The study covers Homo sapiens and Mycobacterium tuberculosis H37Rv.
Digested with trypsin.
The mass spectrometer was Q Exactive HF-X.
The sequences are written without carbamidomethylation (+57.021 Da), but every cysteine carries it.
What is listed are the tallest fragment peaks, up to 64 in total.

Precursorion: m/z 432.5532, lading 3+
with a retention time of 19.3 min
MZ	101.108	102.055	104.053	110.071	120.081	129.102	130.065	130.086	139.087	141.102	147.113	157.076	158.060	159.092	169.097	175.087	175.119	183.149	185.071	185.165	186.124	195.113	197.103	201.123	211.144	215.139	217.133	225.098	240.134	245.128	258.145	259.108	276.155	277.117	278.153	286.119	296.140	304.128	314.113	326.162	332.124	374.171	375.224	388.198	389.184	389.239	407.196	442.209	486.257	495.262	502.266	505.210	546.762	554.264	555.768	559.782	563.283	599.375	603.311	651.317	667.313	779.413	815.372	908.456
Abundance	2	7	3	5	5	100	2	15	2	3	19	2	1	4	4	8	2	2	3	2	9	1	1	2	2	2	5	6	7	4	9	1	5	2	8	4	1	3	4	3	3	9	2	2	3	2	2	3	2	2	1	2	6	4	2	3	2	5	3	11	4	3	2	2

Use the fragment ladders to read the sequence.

The precursor is at m/z 432.5532, its charge is 3+, and its neutral mass is 1294.638 Da.

The y ions, taken from the C-terminus, build up from water plus a proton (19.018):
y1 147.113: +128.095 = K
y2 278.153: +131.040 = M
y3 407.196: +129.043 = E
y4 554.264: +147.068 = F
y5 651.317: +97.053 = P
y6 779.413: +128.096 = K
y7 908.456: +129.043 = E
Remainder from the last y ion to MH+: 387.19 = an open gap

b ladder from the N-terminus, baseline proton = 1.007:
b2 186.124: +185.117 = possibly G + K
b 388.198: +202.074 = possibly A + M, or D + S

So far the sequence reads [185.117][202.074]EKPFEMK, with masses in place of the unread parts.

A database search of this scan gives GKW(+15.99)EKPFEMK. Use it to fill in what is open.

185.117 Da is GK, whose residues add up to 185.116.
202.074 Da is W(+15.99), whose residues add up to 202.074.
Its calculated mass is 1294.638 Da, and the precursor gives 1294.638.

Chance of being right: 0.90
Fragment ions:
- y(1), 147.11
- y(2), 278.15
- y(3), 407.20
- y(4), 554.26
- y(5), 651.32
- y(5)^2+, 326.16
- y(6), 779.41
- y(7), 908.46
- y(8)^2+, 555.77
- b(2), 186.12
- b(3), 388.20
- y(1)-18, 129.10
- y(1)-17, 130.09
- y(3)-18, 389.18
- y(8)-18^2+, 546.76
- b(2)-17, 169.10
- int. PFE, 374.17
- int. EKPF, 502.27
- int. PFEM, 505.21
- immonium K, 101.11
- immonium E, 102.06
- immonium M, 104.05
- immonium F, 120.08
- immonium W, 159.09